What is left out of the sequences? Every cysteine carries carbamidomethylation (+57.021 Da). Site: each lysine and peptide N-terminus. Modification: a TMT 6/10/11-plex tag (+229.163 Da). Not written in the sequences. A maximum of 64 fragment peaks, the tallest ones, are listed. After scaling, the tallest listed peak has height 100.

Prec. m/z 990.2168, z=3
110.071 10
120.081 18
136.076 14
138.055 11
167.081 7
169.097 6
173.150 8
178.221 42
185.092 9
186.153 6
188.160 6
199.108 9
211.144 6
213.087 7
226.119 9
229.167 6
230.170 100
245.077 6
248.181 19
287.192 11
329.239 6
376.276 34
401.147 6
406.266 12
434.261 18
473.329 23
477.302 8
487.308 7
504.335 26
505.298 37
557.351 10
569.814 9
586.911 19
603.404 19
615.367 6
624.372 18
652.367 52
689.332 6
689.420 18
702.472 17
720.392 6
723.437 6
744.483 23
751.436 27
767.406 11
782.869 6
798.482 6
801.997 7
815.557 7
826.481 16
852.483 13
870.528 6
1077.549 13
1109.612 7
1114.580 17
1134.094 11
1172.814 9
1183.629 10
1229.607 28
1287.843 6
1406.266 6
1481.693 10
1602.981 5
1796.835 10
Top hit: GFAFVTFDDHDTVDKIVVQK
Match probability: 0.99
Runners-up: none found
Mods: only the fixed ones; Elemental formula: C129[13C]12H217N28[15N]3O38; Calculated mass: 2967.6314 Da; Matched intensity: 68%; Bonds covered: 17 of 19
Peak annotations:
110.071 10 immonium H
120.081 18 immonium F
136.076 14 n/a
138.055 11 n/a
167.081 7 n/a
169.097 6 n/a
173.150 8 n/a
178.221 42 n/a
185.092 9 n/a
186.153 6 n/a
188.160 6 n/a
199.108 9 n/a
211.144 6 n/a
213.087 7 n/a
226.119 9 n/a
229.167 6 n/a
230.170 100 cleaved tag
245.077 6 n/a
248.181 19 n/a
287.192 11 b1
329.239 6 n/a
376.276 34 y1
401.147 6 n/a
406.266 12 a2
434.261 18 b2
473.329 23 n/a
477.302 8 a3
487.308 7 y2-NH3
504.335 26 y2
505.298 37 b3
557.351 10 n/a
569.814 9 n/a
586.911 19 y6^2
603.404 19 y3
615.367 6 n/a
624.372 18 a4
652.367 52 b4
689.332 6 n/a
689.420 18 n/a
702.472 17 y4
720.392 6 n/a
723.437 6 a5
744.483 23 y9^2
751.436 27 b5
767.406 11 n/a
782.869 6 b12-H2O^2
798.482 6 n/a
801.997 7 y10^2
815.557 7 y5
826.481 16 n/a
852.483 13 b6
870.528 6 y11^2
1077.549 13 b15^2
1109.612 7 y15^2
1114.580 17 b8
1134.094 11 b16^2
1172.814 9 y6
1183.629 10 b17^2
1229.607 28 b9
1287.843 6 y7
1406.266 6 n/a
1481.693 10 b11
1602.981 5 y10
1796.835 10 b14

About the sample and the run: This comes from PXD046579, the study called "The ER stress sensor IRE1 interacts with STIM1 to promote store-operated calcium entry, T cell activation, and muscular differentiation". The sample derives from Mus musculus. Conditions of this sample: strain: mouse embryonic fibroblasts; material: cells; medium: 25 mM glucose medium; extract: Fe-NTA phosphopeptide enrichment; mixed genotypes: IRE1 knockout and IRE1 knockout with IRE1-HA re-expression. Protein cleavage by trypsin. Instrument = Orbitrap Fusion Lumos; fragmentation = HCD.